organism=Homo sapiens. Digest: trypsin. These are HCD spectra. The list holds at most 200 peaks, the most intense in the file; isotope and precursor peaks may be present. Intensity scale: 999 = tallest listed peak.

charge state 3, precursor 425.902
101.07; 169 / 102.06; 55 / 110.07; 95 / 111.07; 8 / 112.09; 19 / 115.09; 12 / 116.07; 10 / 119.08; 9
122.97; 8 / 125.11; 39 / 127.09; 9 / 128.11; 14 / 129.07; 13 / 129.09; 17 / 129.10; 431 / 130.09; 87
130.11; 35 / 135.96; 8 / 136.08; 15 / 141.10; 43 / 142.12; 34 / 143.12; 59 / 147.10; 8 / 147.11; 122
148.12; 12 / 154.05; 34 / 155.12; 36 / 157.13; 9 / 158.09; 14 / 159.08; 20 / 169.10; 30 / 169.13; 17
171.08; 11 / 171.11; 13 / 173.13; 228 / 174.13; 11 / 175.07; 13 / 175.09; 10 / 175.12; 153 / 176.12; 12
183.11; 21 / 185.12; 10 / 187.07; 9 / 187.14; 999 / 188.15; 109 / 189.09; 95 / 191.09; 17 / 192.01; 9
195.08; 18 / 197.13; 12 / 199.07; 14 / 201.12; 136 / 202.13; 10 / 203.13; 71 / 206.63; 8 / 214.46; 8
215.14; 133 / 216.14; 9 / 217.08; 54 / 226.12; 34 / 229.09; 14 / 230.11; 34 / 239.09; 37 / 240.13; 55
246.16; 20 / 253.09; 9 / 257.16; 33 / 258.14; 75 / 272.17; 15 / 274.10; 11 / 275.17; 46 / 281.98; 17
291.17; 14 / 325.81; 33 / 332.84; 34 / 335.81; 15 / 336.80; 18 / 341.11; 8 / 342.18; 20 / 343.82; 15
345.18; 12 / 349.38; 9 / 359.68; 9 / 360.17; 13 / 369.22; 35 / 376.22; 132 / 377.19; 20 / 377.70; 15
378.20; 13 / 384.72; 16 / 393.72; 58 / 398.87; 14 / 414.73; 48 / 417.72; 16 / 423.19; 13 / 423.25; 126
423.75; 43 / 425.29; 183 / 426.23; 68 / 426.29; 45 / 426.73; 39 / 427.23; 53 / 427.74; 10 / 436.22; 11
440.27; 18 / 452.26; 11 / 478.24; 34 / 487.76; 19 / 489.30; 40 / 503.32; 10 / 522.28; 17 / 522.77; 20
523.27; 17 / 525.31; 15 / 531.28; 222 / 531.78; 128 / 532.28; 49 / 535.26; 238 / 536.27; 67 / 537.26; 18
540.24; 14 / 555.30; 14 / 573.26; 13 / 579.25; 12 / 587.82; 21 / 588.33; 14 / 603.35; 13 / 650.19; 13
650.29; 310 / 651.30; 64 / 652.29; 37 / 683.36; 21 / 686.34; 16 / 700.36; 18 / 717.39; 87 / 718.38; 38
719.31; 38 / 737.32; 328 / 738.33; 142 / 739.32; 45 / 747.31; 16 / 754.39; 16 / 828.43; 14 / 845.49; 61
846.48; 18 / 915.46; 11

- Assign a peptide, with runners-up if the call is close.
  TLSEKNNITQK
Assignment confidence: 0.99
Runners-up: none

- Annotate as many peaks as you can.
  187.14: a2; 129.10: y1-H2O; 531.28: y9++; 101.07: immonium Q; 215.14: b2; 376.22: y3; 531.78: y9++ 13C; 423.25: y7++; 147.11: y1; 188.15: a2 13C; 717.39: y6; 130.09: y1-NH3; 258.14: y2-NH3; 845.49: y7; 102.06: immonium E; 532.28: y9++ 13C2; 414.73: y7-NH3++; 275.17: y2; 423.75: y7++ 13C; 489.30: y4; 130.11: y1-H2O 13C; 257.16: y2-H2O; 522.77: y9-NH3++; 342.18: int. NNI; 487.76: y8++; 700.36: y6-NH3; 522.28: y9-H2O++; 523.27: y9-NH3++ 13C; 603.35: y5; 197.13: b2-H2O; 345.18: int. SEK; 148.12: y1 13C; 216.14: b2 13C
Probably mixed in: LSDGTMAR [z=2] - 175.12: y1; 201.12: b2; 246.16: y2; 377.19: y3; 478.24: y4; 535.26: y5; 650.29: y6; 737.32: y7